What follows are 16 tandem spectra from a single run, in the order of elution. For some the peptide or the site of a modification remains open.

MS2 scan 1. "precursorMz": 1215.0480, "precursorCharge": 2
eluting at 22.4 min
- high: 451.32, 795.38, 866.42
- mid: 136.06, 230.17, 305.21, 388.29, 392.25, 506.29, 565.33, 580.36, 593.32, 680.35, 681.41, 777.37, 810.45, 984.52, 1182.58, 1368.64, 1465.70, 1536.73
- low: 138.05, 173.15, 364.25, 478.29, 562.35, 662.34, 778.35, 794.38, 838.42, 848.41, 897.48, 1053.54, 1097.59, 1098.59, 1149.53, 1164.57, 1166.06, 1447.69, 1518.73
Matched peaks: 451.32 -> y1; 580.36 -> y2; 681.41 -> y3; 810.45 -> y4; 897.48 -> y5; 984.52 -> y6; 392.25 -> b1; 506.29 -> b2; 593.32 -> b3; 680.35 -> b4; 795.38 -> b5; 866.42 -> b6; 1149.53 -> b9; 562.35 -> y2-18; 1053.54 -> y7-98; 1182.58 -> y8-98; 1368.64 -> y10-98; 1465.70 -> y11-98; 1536.73 -> y12-98; 662.34 -> b4-18; 777.37 -> b5-18; 778.35 -> b5-17; 848.41 -> b6-18; 364.25 -> a1; 478.29 -> a2; 565.33 -> a3; 838.42 -> a6; 1166.06 -> p-98(2+); 305.21 -> whole tag
Top candidate: (+304.21)-SNSSDAPGEES(+79.97)SSETEK(+304.21)
Posterior probability: 95%
Runners-up: none in contention
Modified residues: a TMTpro tag on the N-terminus, phosphorylation on S11 and a TMTpro tag on K17 | Backbone bonds with an ion: 13 of 16 | Source protein: Nucleolar RNA helicase 2 (Ddx21, Q9JIK5) | Position in protein: 233-249

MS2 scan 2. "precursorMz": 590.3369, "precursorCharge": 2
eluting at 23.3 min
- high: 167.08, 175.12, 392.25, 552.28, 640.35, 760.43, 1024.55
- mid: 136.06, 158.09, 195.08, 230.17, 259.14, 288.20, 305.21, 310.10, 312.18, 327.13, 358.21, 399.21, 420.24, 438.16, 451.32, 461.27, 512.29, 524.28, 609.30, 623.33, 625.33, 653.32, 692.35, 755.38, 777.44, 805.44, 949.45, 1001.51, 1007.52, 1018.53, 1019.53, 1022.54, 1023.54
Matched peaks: 175.12 -> y1; 288.20 -> y2; 760.43 -> y7; 420.24 -> b1; 805.44 -> b5; 158.09 -> y1-17; 358.21 -> y3-17; 392.25 -> a1; 777.44 -> a5; 305.21 -> whole tag
Top candidate: (+304.21)-DSAVQSLR
Posterior probability: 25%
Runners-up: (+304.21)-DASGTLVGR - 20%

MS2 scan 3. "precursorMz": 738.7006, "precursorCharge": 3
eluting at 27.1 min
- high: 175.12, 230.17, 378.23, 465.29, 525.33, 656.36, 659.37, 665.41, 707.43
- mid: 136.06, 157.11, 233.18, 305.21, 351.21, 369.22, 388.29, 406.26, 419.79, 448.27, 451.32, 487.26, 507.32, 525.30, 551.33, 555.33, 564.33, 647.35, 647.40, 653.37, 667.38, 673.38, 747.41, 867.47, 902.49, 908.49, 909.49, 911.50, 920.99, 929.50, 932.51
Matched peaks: 175.12 -> y1; 525.33 -> y4; 406.26 -> b1; 419.79 -> b2(2+); 157.11 -> y1-18; 507.32 -> y4-18; 707.43 -> y6-98; 909.49 -> y8-98; 555.33 -> b5-98(2+); 656.36 -> b7-98(2+); 351.21 -> int. PPR; 305.21 -> whole tag
Top candidate: (+304.21)-TK(+304.21)SS(+79.97)DSDLS(+79.97)PPRR
Posterior probability: 50%
Runners-up: (+304.21)-TK(+304.21)S(+79.97)SDSDLS(+79.97)PPRR - 45%
Source protein: BUD13 homolog (Bud13, Q8R149) | Position in protein: 418-430

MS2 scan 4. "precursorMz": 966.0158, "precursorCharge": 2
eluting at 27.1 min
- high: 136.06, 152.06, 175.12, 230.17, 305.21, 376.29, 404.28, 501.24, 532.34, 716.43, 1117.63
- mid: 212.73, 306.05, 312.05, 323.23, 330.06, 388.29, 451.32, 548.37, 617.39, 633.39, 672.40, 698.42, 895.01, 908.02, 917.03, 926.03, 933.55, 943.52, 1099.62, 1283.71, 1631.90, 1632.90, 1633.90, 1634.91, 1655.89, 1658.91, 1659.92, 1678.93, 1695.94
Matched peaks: 175.12 -> y1; 501.24 -> y5; 933.55 -> y6; 1117.63 -> y8; 404.28 -> b1; 532.34 -> b2; 633.39 -> b3; 1099.62 -> y8-18; 716.43 -> b4-98; 376.29 -> a1; 917.03 -> p-98(2+); 617.39 -> int. PSK(+304.21); 305.21 -> whole tag
Top candidate: (+304.21)-VQTT(+79.97)PSK(+304.21)PGGDR
Posterior probability: 99%
Runners-up: none in contention
Modified residues: a TMTpro tag on the N-terminus, phosphorylation on T4 and a TMTpro tag on K7 | Backbone bonds with an ion: 7 of 11 | Source protein: Cell division cycle protein 20 homolog (Cdc20, Q9JJ66) | Position in protein: 67-78

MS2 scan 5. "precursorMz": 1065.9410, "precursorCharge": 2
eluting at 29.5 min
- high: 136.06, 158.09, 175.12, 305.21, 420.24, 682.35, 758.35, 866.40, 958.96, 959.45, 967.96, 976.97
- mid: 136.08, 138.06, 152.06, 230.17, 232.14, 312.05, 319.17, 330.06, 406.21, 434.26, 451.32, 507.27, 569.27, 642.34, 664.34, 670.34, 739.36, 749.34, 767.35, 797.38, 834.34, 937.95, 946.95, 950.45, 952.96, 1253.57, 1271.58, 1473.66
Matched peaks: 175.12 -> y1; 232.14 -> y2; 319.17 -> y3; 406.21 -> y4; 569.27 -> y5; 682.35 -> y6; 797.38 -> y7; 420.24 -> b1; 507.27 -> b2; 670.34 -> b3; 158.09 -> y1-17; 664.34 -> y6-18; 866.40 -> y8-98; 739.36 -> b4-98; 642.34 -> a3; 136.08 -> imm. Y; 305.21 -> whole tag
Top candidate: (+304.21)-DSYS(+79.97)SSRS(+79.97)DLYSSGR
Posterior probability: 35%
Runners-up: (+304.21)-DSYSS(+79.97)SRS(+79.97)DLYSSGR - 30%; (+304.21)-DSYSSS(+79.97)RS(+79.97)DLYSSGR - 25%

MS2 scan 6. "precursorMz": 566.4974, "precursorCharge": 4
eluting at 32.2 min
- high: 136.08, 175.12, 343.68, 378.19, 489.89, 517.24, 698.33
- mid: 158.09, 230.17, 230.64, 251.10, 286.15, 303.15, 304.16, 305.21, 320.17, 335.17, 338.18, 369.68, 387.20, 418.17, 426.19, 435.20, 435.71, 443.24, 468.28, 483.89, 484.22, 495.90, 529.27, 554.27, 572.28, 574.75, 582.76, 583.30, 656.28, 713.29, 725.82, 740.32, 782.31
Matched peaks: 175.12 -> y1; 304.16 -> y2; 230.64 -> y3(2+); 343.68 -> y5(2+); 468.28 -> b1; 583.30 -> b2; 698.33 -> b3; 158.09 -> y1-17; 286.15 -> y2-18; 443.24 -> y3-17; 572.28 -> y4-17; 335.17 -> y5-17(2+); 378.19 -> y6-98(2+); 418.17 -> y6-18(2+); 435.71 -> y7-98(2+); 517.24 -> y8-98(2+); 574.75 -> y9-98(2+); 740.32 -> b9-98(2+); 320.17 -> int. YR; 435.20 -> int. DYR; 136.08 -> imm. Y; 305.21 -> whole tag
Top candidate: (+304.21)-YDDYRDYDS(+79.97)PERER
Posterior probability: 99%
Runners-up: none in contention
Modified residues: a TMTpro tag on the N-terminus and phosphorylation on S9 | Backbone bonds with an ion: 7 of 13 | Source protein: RNA-binding protein 5 (Rbm5, Q91YE7) | Position in protein: 51-64

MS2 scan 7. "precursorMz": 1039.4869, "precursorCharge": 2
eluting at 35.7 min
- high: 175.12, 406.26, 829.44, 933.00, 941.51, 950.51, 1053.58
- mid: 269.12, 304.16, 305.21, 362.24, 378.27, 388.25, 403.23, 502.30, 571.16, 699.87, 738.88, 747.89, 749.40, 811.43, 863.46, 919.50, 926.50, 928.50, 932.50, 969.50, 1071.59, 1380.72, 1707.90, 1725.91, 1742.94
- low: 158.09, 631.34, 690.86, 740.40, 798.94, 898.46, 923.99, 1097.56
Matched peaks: 175.12 -> y1; 304.16 -> y2; 403.23 -> y3; 502.30 -> y4; 631.34 -> y5; 829.44 -> y7; 158.09 -> y1-17; 811.43 -> y7-18; 898.46 -> y8-98; 969.50 -> y9-98; 1097.56 -> y10-98; 747.89 -> y14-98(2+); 305.21 -> whole tag
Top candidate: (+304.21)-T(+79.97)PGSRQAS(+79.97)PTEVVER
Posterior probability: 55%
Runners-up: (+304.21)-TPGS(+79.97)RQAS(+79.97)PTEVVER - 30%; (+304.21)-T(+79.97)PGSRQASPT(+79.97)EVVER - 10%
Source protein: Pumilio homolog 2 (Pum2, Q80U58) | Position in protein: 174-188

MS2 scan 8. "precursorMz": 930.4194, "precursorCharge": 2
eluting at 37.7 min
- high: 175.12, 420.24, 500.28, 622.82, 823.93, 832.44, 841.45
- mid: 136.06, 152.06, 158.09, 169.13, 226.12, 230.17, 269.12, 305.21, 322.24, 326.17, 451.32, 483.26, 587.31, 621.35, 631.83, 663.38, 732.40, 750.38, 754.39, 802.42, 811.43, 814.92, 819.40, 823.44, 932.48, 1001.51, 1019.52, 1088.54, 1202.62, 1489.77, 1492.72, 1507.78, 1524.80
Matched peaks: 175.12 -> y1; 500.28 -> y4; 587.31 -> y5; 750.38 -> y6; 420.24 -> b1; 158.09 -> y1-17; 483.26 -> y4-17; 819.40 -> y7-98; 932.48 -> y8-98; 1019.52 -> y9-98; 732.40 -> b4-98; 326.17 -> int. PVE; 305.21 -> whole tag
Top candidate: (+304.21)-DS(+79.97)RSLS(+79.97)YSPVER
Posterior probability: 50%
Runners-up: (+304.21)-DSRS(+79.97)LS(+79.97)YSPVER - 50%
Source protein: Serine/arginine repetitive matrix protein 2 (Srrm2, Q8BTI8) | Position in protein: 2641-2652

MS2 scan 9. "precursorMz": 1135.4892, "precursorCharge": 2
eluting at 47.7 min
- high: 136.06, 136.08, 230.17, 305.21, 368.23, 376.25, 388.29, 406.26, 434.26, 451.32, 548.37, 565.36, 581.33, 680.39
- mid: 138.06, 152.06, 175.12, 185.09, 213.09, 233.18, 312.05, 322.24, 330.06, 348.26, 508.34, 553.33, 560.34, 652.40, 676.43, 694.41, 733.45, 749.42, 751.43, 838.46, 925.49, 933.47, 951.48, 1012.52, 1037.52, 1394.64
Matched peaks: 451.32 -> y1; 565.36 -> y2; 694.41 -> y3; 751.43 -> y4; 838.46 -> y5; 925.49 -> y6; 1012.52 -> y7; 434.26 -> b1; 581.33 -> b2; 680.39 -> b3; 749.42 -> b4-98; 406.26 -> a1; 553.33 -> a2; 652.40 -> a3; 305.21 -> whole tag
Top candidate: (+304.21)-EFVS(+79.97)S(+79.97)DESSSGENK(+304.21)
Posterior probability: 50%
Runners-up: (+304.21)-EFVS(+79.97)SDES(+79.97)SSGENK(+304.21) - 25%; (+304.21)-EFVSS(+79.97)DES(+79.97)SSGENK(+304.21) - 20%
Source protein: FACT complex subunit SSRP1 (Ssrp1, Q08943) | Position in protein: 664-677

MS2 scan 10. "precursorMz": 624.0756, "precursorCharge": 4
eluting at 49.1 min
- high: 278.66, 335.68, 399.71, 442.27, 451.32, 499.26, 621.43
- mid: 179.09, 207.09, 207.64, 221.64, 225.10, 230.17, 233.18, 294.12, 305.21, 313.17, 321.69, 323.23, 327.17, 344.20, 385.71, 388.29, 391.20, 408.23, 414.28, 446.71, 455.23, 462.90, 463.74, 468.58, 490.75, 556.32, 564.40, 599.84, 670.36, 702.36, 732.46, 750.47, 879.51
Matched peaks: 451.32 -> y1; 564.40 -> y2; 621.43 -> y3; 750.47 -> y4; 879.51 -> y5; 442.27 -> b1; 221.64 -> b1(2+); 556.32 -> b2; 278.66 -> b2(2+); 670.36 -> b3; 335.68 -> b3(2+); 399.71 -> b4(2+); 463.74 -> b5(2+); 499.26 -> b6(2+); 732.46 -> y4-18; 599.84 -> y8-98(2+); 327.17 -> b3-17(2+); 391.20 -> b4-17(2+); 455.23 -> b5-17(2+); 490.75 -> b6-17(2+); 702.36 -> b10-98(2+); 414.28 -> a1; 207.09 -> int. SH-18; 225.10 -> int. SH; 305.21 -> whole tag
Top candidate: (+304.21)-HNNQQALSHS(+79.97)IEEGLK(+304.21)
Posterior probability: 80%
Runners-up: (+304.21)-HNNQQALS(+79.97)HSIEEGLK(+304.21) - 20%
Source protein: E3 ubiquitin-protein ligase RING2 (Rnf2, Q9CQJ4) | Position in protein: 134-149

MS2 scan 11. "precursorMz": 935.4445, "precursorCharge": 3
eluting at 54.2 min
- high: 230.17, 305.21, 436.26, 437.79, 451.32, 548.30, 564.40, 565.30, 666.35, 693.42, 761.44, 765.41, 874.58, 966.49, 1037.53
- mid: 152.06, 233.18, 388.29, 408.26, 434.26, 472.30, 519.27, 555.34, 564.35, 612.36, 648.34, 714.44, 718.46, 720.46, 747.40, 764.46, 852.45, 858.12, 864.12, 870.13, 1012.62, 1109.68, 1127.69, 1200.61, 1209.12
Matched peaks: 451.32 -> y1; 564.40 -> y2; 874.58 -> y5; 437.79 -> y5(2+); 436.26 -> b1; 565.30 -> b2; 666.35 -> b3; 765.41 -> b4; 852.45 -> b5; 966.49 -> b6; 1037.53 -> b7; 472.30 -> y6-98(2+); 1127.69 -> y8-98; 564.35 -> y8-98(2+); 648.34 -> b3-18; 747.40 -> b4-18; 408.26 -> a1; 305.21 -> whole tag
Top candidate: (+304.21)-METVSNASS(+79.97)SSNPSS(+79.97)PGRIK(+304.21)
Posterior probability: 30%
Runners-up: (+304.21)-METVSNASSS(+79.97)SNPSS(+79.97)PGRIK(+304.21) - 25%; (+304.21)-METVSNASSSS(+79.97)NPSS(+79.97)PGRIK(+304.21) - 25%; (+304.21)-METVSNAS(+79.97)SSSNPSS(+79.97)PGRIK(+304.21) - 20%
Source protein: Sister chromatid cohesion protein PDS5 homolog B (Pds5b, Q4VA53) | Position in protein: 1152-1171

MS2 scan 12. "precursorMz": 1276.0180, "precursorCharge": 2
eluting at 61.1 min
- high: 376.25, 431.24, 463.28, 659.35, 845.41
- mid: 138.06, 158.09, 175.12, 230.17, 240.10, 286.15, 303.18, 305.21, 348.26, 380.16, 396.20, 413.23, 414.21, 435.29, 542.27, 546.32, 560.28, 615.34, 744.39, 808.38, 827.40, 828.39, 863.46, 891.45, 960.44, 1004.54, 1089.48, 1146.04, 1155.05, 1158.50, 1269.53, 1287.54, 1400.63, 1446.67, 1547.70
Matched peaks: 175.12 -> y1; 303.18 -> y2; 431.24 -> y3; 560.28 -> y4; 659.35 -> y5; 845.41 -> y7; 960.44 -> y8; 1089.48 -> y9; 376.25 -> b1; 463.28 -> b2; 158.09 -> y1-17; 286.15 -> y2-17; 413.23 -> y3-18; 414.21 -> y3-17; 542.27 -> y4-18; 827.40 -> y7-18; 828.39 -> y7-17; 1158.50 -> y10-98; 1287.54 -> y11-98; 1400.63 -> y12-98; 1547.70 -> y13-98; 546.32 -> b3-64; 808.38 -> b5-98; 348.26 -> a1; 435.29 -> a2; 305.21 -> whole tag
Top candidate: (+304.21)-ASM(+15.99)S(+79.97)EFLES(+79.97)EDGEVEQQR
Posterior probability: 95%
Runners-up: none in contention
Modified residues: a TMTpro tag on the N-terminus, oxidation on M3, phosphorylation on S4 and phosphorylation on S9 | Backbone bonds with an ion: 10 of 17 | Source protein: Polycomb protein Suz12 (Suz12, Q80U70) | Position in protein: 540-557

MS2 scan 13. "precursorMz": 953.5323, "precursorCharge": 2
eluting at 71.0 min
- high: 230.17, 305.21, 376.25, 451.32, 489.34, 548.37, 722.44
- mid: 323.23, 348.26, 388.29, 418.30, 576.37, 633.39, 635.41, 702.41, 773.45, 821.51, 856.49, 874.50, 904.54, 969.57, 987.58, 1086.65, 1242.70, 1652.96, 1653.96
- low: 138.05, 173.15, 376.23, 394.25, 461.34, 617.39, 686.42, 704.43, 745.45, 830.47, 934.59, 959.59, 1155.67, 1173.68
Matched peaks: 451.32 -> y1; 548.37 -> y2; 635.41 -> y3; 722.44 -> y4; 821.51 -> y5; 934.59 -> y6; 376.25 -> b1; 489.34 -> b2; 576.37 -> b3; 633.39 -> b4; 617.39 -> y3-18; 704.43 -> y4-18; 702.41 -> b5-98; 773.45 -> b6-98; 874.50 -> b7-98; 987.58 -> b8-98; 1086.65 -> b9-98; 1173.68 -> b10-98; 348.26 -> a1; 461.34 -> a2; 904.54 -> p-98(2+); 305.21 -> whole tag
Top candidate: (+304.21)-ALSGS(+79.97)ATLVSSPK(+304.21)
Posterior probability: 70%
Runners-up: (+304.21)-ALSGSAT(+79.97)LVSSPK(+304.21) - 25%
Source protein: Transmembrane and coiled-coil domains protein 2 (Tmcc2, Q80W04) | Position in protein: 457-469

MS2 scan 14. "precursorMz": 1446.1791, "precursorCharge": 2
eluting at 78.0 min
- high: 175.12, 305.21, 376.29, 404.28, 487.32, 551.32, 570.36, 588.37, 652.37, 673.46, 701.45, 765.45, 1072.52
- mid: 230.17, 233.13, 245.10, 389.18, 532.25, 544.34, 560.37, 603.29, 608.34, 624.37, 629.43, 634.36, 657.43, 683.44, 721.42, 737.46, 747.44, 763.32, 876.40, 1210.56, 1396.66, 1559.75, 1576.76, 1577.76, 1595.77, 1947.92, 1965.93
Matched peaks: 175.12 -> y1; 532.25 -> y5; 603.29 -> y6; 763.32 -> y7; 876.40 -> y8; 1072.52 -> y10; 404.28 -> b1; 551.32 -> b2; 652.37 -> b3; 765.45 -> b4; 1396.66 -> y14-98; 487.32 -> b2-64; 588.37 -> b3-64; 634.36 -> b3-18; 701.45 -> b4-64; 747.44 -> b4-18; 376.29 -> a1; 624.37 -> a3; 737.46 -> a4; 245.10 -> int. PM(+15.99); 389.18 -> int. PYQ; 305.21 -> whole tag
Top candidate: (+304.21)-VM(+15.99)TIPYQPM(+15.99)PASS(+79.97)PVIC(+57.02)AGGQDR
Posterior probability: 85%
Runners-up: (+304.21)-VM(+15.99)TIPYQPM(+15.99)PAS(+79.97)SPVIC(+57.02)AGGQDR - 10%
Modified residues: a TMTpro tag on the N-terminus, oxidation on M2, oxidation on M9, phosphorylation on S13 and carbamidomethylation on C17 | Backbone bonds with an ion: 10 of 22 | Source protein: Poly(rC)-binding protein 1 (Pcbp1, P60335) | Position in protein: 178-200

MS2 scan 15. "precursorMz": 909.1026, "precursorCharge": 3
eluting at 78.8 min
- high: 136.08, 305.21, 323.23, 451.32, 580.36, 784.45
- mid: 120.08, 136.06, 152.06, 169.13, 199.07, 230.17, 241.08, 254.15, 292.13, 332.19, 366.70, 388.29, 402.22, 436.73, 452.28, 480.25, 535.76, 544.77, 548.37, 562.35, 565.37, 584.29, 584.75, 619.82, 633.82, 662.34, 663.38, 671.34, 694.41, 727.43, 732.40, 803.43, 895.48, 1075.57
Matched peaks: no ion series assigned
Top candidate: no reliable match

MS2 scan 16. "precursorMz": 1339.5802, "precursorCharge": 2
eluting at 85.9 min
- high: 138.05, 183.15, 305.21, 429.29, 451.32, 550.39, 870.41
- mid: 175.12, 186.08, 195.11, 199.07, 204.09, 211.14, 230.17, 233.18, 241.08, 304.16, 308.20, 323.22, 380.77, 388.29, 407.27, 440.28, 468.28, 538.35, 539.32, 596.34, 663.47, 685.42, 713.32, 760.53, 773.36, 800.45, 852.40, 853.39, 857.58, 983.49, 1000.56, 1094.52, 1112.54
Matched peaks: 175.12 -> y1; 304.16 -> y2; 773.36 -> y6; 870.41 -> y7; 983.49 -> y8; 1112.54 -> y9; 468.28 -> b1; 539.32 -> b2; 596.34 -> b3; 852.40 -> y7-18; 853.39 -> y7-17; 1094.52 -> y9-18; 713.32 -> y12-18(2+); 440.28 -> a1; 308.20 -> int. LPP; 305.21 -> whole tag
Top candidate: (+304.21)-YAGLDDT(+79.97)DSEDELPPGWEER
Posterior probability: 45%
Runners-up: (+304.21)-YAGLDDTDS(+79.97)EDELPPGWEER - 40%
Source protein: WW domain-containing oxidoreductase (Wwox, Q91WL8) | Position in protein: 6-25

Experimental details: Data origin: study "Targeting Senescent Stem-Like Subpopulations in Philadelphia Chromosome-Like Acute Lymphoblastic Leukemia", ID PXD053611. Species sampled: Mus musculus. The study looks for mechanisms of therapeutic escape in CRLF2-rearranged Ph-like acute lymphoblastic leukemia patient-derived xenografts treated in vivo with the JAK inhibitor ruxolitinib. Leukemia cells harvested at five treatment timepoints from two xenograft models were combined in one TMT16 phosphoproteomics pool. The pool was fractionated, and each run is one fraction. Recorded for this sample: run type: fraction series; material: leukemia cells from xenograft; health: CRLF2-rearranged Ph-like B-cell acute lymphoblastic leukemia; treatment: ruxolitinib in vivo; extract: TiO2 phosphopeptide enrichment; mixed channels: ruxolitinib 0, 3, 7, 28, 56 days in two xenograft models; fraction: 7. Protease used: trypsin. Instrument: Q Exactive HF; fragmentation: HCD.